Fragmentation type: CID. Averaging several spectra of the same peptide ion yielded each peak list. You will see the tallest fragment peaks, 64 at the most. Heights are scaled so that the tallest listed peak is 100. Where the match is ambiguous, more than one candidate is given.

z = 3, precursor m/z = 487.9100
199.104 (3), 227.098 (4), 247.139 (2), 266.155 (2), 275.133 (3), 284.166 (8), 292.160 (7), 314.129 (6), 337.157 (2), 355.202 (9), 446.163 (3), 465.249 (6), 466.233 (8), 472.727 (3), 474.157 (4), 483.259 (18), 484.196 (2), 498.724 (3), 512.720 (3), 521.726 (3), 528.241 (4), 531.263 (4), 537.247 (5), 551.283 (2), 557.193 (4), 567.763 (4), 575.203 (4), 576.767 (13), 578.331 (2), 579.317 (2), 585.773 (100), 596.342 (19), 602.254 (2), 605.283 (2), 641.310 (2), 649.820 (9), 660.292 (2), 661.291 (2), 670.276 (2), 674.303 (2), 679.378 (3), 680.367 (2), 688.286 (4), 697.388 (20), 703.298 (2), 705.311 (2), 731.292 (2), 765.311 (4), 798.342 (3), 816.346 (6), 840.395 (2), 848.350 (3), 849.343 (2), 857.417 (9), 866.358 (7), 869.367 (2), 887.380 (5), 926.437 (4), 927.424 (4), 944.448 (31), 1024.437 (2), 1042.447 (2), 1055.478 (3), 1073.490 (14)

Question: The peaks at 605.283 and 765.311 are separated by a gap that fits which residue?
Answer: Gap: 160.028 | Match: cysteine (C) with carbamidomethylation | Residue mass: 160.031

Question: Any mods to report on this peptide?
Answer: Yes, it is modified: carbamidomethylation on C6.

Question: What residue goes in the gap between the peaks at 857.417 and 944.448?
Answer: Here the gap is 87.031, a match for serine (S) with its residue mass of 87.032.

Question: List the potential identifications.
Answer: YKPESC(+57.02)TLQAHK
Assignment confidence: 99%

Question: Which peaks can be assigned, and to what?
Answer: 199.10 -> internal-PE-CO, 227.10 -> internal-PE, 266.16 -> y2-H2O, 275.13 -> b2-NH3, 284.17 -> y2, 292.16 -> b2, 314.13 -> internal-PES, 337.16 -> internal-QAH, 355.20 -> y3, 465.25 -> y4-H2O, 466.23 -> y4-NH3, 472.73 -> y8^2, 474.16 -> internal-PESC(+57.02), 483.26 -> y4, 528.24 -> y9-H2O^2, 537.25 -> y9^2, 575.20 -> internal-PESC(+57.02)T, 576.77 -> y10-H2O^2, 579.32 -> y5-NH3, 585.77 -> y10^2, 596.34 -> y5, 605.28 -> b5, 641.31 -> y11-NH3^2, 649.82 -> y11^2, 679.38 -> y6-H2O, 680.37 -> y6-NH3, 688.29 -> internal-PESC(+57.02)TL, 697.39 -> y6, 765.31 -> b6, 840.40 -> y7-NH3, 848.35 -> b7-H2O, 849.34 -> b7-H2O+i, 857.42 -> y7, 866.36 -> b7, 926.44 -> y8-H2O, 927.42 -> y8-NH3, 944.45 -> y8, 1055.48 -> y9-H2O, 1073.49 -> y9